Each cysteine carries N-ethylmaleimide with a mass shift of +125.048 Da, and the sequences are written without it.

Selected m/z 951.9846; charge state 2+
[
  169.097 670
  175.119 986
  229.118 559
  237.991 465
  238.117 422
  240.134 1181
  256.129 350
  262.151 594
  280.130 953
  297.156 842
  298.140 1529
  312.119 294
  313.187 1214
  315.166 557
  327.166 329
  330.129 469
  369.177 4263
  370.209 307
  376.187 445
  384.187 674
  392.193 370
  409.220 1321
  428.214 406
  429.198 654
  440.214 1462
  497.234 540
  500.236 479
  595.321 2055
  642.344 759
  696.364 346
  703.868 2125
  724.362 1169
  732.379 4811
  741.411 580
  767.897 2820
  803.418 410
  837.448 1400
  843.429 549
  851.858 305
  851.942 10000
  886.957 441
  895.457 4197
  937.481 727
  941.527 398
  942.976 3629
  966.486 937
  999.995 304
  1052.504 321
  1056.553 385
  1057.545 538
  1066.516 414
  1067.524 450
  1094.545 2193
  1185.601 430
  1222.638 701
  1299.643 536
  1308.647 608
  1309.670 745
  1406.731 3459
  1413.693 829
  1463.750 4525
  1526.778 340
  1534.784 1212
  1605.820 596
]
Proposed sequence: [+42.0106]-ASPAAGPSKQEIESVFSR - 0.99
Modified residues: acetylation on the N-terminus
Molecular formula: C82H131N23O29
Calculated mass: 1901.9483 Da
Share of listed intensity explained: 86%
Bonds covered: 16 of 17
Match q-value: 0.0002
Organism: Drosophila melanogaster
Order not fixed by the main ion series: S14-V15
What each peak is:
m/z 169.097: internal PA
m/z 175.119: y1
m/z 238.117: internal SPA-H2O
m/z 240.134: internal PAA
m/z 256.129: internal SPA
m/z 262.151: y2
m/z 280.130: b3-H2O
m/z 297.156: internal PAAG
m/z 298.140: b3
m/z 313.187: internal PSK
m/z 327.166: internal SPAA
m/z 369.177: b4
m/z 370.209: internal GPSK
m/z 392.193: y3-NH3
m/z 409.220: y3
m/z 440.214: b5
m/z 497.234: b6
m/z 500.236: internal QEIE
m/z 595.321: y5
m/z 703.868: y12^2+
m/z 724.362: y6
m/z 732.379: y13^2+
m/z 767.897: y14^2+
m/z 803.418: y15^2+
m/z 837.448: y7
m/z 843.429: y16-NH3^2+
m/z 851.942: y16^2+
m/z 895.457: y17^2+
m/z 937.481: b10
m/z 942.976: p-H2O^2+
m/z 966.486: y8
m/z 1066.516: b11
m/z 1067.524: b11 M+1
m/z 1094.545: y9
m/z 1222.638: y10
m/z 1308.647: b13
m/z 1309.670: y11
m/z 1406.731: y12
m/z 1463.750: y13
m/z 1534.784: y14
m/z 1605.820: y15

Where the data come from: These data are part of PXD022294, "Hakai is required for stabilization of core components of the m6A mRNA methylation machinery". Source organism: Drosophila melanogaster. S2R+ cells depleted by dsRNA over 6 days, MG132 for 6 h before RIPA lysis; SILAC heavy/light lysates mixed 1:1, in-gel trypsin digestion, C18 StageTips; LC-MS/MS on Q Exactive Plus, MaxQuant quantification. Sample details: strain: S2R+; material: cells; silac mix: Hakai knockdown (heavy) vs lacZ control knockdown (light), forward. Digested with trypsin. Acquisition details: instrument Q Exactive Plus, fragmentation HCD.